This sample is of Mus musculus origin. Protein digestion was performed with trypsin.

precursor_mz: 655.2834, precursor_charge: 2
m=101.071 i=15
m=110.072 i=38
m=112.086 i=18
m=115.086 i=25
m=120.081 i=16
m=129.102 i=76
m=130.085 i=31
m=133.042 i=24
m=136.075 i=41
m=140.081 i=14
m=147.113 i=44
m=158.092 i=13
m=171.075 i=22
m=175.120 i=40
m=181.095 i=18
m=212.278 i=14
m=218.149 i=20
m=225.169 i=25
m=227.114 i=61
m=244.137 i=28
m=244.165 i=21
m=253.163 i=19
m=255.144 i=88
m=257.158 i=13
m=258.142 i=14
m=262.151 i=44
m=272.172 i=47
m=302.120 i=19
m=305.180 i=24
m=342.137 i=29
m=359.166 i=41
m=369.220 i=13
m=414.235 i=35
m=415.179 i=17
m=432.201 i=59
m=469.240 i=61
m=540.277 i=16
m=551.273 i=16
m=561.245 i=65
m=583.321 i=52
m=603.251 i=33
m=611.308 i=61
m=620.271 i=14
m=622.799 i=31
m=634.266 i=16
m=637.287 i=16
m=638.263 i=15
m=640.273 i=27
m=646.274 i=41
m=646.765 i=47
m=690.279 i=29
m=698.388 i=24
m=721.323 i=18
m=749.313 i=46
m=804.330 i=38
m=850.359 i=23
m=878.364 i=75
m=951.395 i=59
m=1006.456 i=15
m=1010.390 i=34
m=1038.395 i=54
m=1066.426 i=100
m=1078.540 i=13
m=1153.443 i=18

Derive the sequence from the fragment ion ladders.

The uncharged mass of the precursor at m/z 655.2834 (2+) is 1308.552 Da.

Starting from water plus a proton (19.018), the y series reads from the C-terminus:
y1 175.120: +156.102 = R
y2 272.172: +97.052 = P
y3 432.201: +160.029 = C(+57.02)
y4 561.245: +129.044 = E
y5 690.279: +129.034 = E
y6 804.330: +114.051 = N
y7 951.395: +147.065 = F
y8 1066.426: +115.031 = D
From the last y ion to the whole peptide (MH+): 243.13 = a mass that would fit D + K, or R + S

b series, read from the N-terminus, starting from a proton (1.007):
b2 244.137: +243.130 = a mass that would fit D + K, or R + S
b3 359.166: +115.029 = D
b5 620.271: +261.105 = a mass that would fit F + N
b6 749.313: +129.042 = E
b7 878.364: +129.051 = E
b8 1038.395: +160.031 = C(+57.02)
Delta (MH+ - H2O - last b): 253.15 = a mass that would fit P + R

Together the steps give <243.130>DFNEEC[Carbamidomethyl]PR, with each open stretch written as its mass.

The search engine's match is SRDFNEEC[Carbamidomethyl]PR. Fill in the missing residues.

Gap 243.130 -> SR (243.133)
Calculated mass 1308.552 Da; observed 1308.552 Da.

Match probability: 0.99
Interpreted peaks:
y1: 175.120
y2: 272.172
y3: 432.201
y4: 561.245
y5: 690.279
y6: 804.330
y7: 951.395
y8: 1066.426
b2: 244.137
b3: 359.166
b5: 620.271
b6: 749.313
b7: 878.364
b8: 1038.395
y1-NH3: 158.092
y2-NH3: 255.144
y3-NH3: 415.179
b2-NH3: 227.114
b3-NH3: 342.137
b5-NH3: 603.251
a6: 721.323
precursor-H2O^2: 646.274
precursor-NH3^2: 646.765
immonium R-NH3: 112.086
immonium F: 120.081
immonium C(cam): 133.042